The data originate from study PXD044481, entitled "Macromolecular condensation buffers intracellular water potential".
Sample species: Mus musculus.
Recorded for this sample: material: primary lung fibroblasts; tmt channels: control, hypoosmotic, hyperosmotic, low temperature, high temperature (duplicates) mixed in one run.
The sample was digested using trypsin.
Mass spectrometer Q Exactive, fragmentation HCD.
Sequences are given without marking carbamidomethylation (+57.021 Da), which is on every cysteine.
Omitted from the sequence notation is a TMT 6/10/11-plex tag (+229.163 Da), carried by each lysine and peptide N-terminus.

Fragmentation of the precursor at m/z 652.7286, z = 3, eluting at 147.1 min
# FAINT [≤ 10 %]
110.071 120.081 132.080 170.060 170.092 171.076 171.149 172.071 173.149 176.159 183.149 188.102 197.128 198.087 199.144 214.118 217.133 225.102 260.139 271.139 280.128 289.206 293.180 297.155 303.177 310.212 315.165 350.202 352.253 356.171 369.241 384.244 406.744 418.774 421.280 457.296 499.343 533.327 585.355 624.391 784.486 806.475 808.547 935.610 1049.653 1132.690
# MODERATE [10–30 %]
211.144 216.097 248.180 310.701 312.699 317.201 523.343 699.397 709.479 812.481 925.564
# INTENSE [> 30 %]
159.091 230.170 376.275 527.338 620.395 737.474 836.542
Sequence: SPLPLVVNTWPFK
Match confidence: near certain
Molecular formula: C90[13C]8H152N18[15N]2O21
Calculated monoisotopic mass: 1955.1650 Da
Backbone bonds with an ion: 11 of 12
Protein: N(4)-(beta-N-acetylglucosaminyl)-L-asparaginase (Aga, Q64191)
Protein positions: 25-37
Fragment ions:
120.081 Imm-F
159.091 Imm-W
171.149 int(VV-CO)
183.149 int(PL-CO)
188.102 int(NT-CO)
198.087 int(NT-H2O)
199.144 int(VV)
211.144 int(PL)
214.118 int(VN)
216.097 int(NT)
230.170 cleaved tag
289.206 a1
297.155 int(VNT-H2O)
310.212 int(PLV)
310.701 y3^2+
315.165 int(VNT)
317.201 b1
376.275 y1
421.280 int(PLPL)
499.343 a3
523.343 y2
527.338 b3
620.395 y3
624.391 b4
709.479 a5
737.474 b5
806.475 y4
808.547 a6
836.542 b6
935.610 b7
1049.653 b8
1132.690 b9-H2O